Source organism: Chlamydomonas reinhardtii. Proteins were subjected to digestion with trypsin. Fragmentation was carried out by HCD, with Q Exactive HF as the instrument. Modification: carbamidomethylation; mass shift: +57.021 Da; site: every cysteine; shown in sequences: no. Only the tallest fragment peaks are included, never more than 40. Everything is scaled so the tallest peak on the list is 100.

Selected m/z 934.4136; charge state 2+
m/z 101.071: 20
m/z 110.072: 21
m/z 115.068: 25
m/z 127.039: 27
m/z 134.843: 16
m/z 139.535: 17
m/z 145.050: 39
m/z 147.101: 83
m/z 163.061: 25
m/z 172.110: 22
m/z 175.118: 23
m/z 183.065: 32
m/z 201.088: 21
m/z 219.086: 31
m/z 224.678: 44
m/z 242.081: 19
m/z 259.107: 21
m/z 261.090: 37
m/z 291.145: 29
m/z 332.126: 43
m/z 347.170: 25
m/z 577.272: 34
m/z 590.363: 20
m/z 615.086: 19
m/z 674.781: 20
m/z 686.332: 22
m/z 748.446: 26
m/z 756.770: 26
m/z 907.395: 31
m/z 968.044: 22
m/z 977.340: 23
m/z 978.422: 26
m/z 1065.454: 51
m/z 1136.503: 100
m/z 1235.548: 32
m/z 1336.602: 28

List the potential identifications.
AEMEATVASAQSDMEAAR (0.99)

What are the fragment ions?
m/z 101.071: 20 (immonium Q)
m/z 110.072: 21 (none)
m/z 115.068: 25 (none)
m/z 127.039: 27 (none)
m/z 134.843: 16 (none)
m/z 139.535: 17 (none)
m/z 145.050: 39 (none)
m/z 147.101: 83 (none)
m/z 163.061: 25 (none)
m/z 172.110: 22 (none)
m/z 175.118: 23 (y1)
m/z 183.065: 32 (none)
m/z 201.088: 21 (b2)
m/z 219.086: 31 (none)
m/z 224.678: 44 (none)
m/z 242.081: 19 (none)
m/z 259.107: 21 (none)
m/z 261.090: 37 (none)
m/z 291.145: 29 (none)
m/z 332.126: 43 (b3)
m/z 347.170: 25 (none)
m/z 577.272: 34 (y5)
m/z 590.363: 20 (none)
m/z 615.086: 19 (none)
m/z 674.781: 20 (none)
m/z 686.332: 22 (none)
m/z 748.446: 26 (none)
m/z 756.770: 26 (none)
m/z 907.395: 31 (y8)
m/z 968.044: 22 (none)
m/z 977.340: 23 (none)
m/z 978.422: 26 (y9)
m/z 1065.454: 51 (y10)
m/z 1136.503: 100 (y11)
m/z 1235.548: 32 (y12)
m/z 1336.602: 28 (y13)

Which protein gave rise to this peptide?
Uncharacterized protein (CHLRE_18g749797v5, A0A2K3CNK3), residues 1292 to 1309.